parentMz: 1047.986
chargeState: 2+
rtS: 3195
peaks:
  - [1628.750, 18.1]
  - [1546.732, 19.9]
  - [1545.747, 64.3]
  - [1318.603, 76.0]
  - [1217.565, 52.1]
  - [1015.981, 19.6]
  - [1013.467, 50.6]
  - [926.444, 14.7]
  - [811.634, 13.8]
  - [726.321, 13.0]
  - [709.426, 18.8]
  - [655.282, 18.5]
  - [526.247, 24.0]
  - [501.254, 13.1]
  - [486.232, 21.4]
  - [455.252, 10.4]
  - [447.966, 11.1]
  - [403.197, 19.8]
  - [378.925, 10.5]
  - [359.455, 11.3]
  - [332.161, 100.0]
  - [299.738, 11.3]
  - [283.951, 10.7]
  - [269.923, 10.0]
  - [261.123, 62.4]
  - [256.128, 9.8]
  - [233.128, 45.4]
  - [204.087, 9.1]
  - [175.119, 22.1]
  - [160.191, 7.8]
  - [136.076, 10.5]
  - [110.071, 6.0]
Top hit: PYAAM(+15.99)GGLTGFSSLAEGYMR (firm, 99%)
PTMs: oxidation on M5
Formula: C92H139N23O29S2
Share of listed intensity explained: 76%
Cleavages seen: 12 of 19
Species: Homo sapiens
Observed mass: 2093.957 Da
Peak identities:
136.076 → Imm-Y
175.119 → y1
233.128 → a2
261.123 → b2
332.161 → b3
403.197 → b4
486.232 → b5-CH4SO
526.247 → y4
655.282 → y5
726.321 → y6
926.444 → y8
1013.467 → y9
1015.981 → prec-CH4SO²⁺
1217.565 → y11
1318.603 → y12
1545.747 → y15

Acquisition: In terms of species, the sample is from Homo sapiens. Fragmentation | HCD.